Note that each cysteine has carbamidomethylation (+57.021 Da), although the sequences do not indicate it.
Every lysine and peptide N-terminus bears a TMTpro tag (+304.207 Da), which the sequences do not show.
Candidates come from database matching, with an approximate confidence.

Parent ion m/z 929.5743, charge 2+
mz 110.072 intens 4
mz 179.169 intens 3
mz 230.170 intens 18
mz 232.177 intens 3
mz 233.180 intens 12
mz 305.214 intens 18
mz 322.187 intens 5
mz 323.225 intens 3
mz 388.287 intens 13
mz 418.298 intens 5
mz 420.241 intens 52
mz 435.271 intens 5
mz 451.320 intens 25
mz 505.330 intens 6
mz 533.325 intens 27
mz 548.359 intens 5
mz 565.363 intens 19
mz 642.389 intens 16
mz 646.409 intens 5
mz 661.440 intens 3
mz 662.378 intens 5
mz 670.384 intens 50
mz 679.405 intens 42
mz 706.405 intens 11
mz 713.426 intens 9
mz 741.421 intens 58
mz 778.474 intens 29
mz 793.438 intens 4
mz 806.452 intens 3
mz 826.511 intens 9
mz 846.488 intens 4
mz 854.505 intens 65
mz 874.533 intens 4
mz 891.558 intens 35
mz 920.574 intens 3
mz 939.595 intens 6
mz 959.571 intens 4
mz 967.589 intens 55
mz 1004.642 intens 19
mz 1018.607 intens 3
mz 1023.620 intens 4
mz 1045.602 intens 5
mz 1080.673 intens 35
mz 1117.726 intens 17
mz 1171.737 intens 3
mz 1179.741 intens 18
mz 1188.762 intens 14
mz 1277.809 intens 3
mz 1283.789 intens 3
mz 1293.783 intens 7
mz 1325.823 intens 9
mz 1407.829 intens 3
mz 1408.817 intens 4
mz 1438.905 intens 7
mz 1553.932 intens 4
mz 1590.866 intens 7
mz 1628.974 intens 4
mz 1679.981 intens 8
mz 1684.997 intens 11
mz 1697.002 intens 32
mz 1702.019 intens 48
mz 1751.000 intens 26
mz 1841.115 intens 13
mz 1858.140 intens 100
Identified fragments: 1858.140 prec, 854.505 b5, 741.421 b4, 967.589 b6, 420.241 b1, 670.384 b3, 679.405 y3, 891.558 y5, 1080.673 b7, 778.474 y4, 533.325 b2, 451.320 y1, 1004.642 y6, 565.363 y2, 1179.741 b8, 305.214 cleaved tag, 1117.726 y7, 642.389 a3, 1188.762 y8, 826.511 a5, 1325.823 y9, 713.426 a4, 1438.905 y10, 1293.783 b9, 505.330 a2, 939.595 a6, 322.187 LHA internal, 662.378 y3-NH3, 435.271 LHAL internal, 874.533 y5-NH3, 110.072 immonium H, 1407.829 b10, 920.574 prec-H2O^2+, 1171.737 y8-NH3
Call: DLHALILVNNK
Reliability: confident, 99%
Molecular formula: C72[13C]14H146N18[15N]4O22 | Mass error: +0.4 ppm | Share of listed intensity explained: 74% | Bonds covered: 10 of 10 | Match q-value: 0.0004 | From protein: Decorin (DCN, A0A9F2R0L6) | Taxon: Python bivittatus | Residues whose order the peaks leave open: none

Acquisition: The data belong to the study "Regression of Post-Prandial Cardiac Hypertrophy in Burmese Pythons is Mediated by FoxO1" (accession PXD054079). The sample analysed here came from Python bivittatus. Sample details: material: heart ventricle tissue; mixed: pooled feeding timepoints (TMT multiplex). The proteins underwent trypsin digestion. MS used: Q Exactive HF-X. Fragment m/z values are singly charged equivalents where a charge could be assigned, and as recorded otherwise.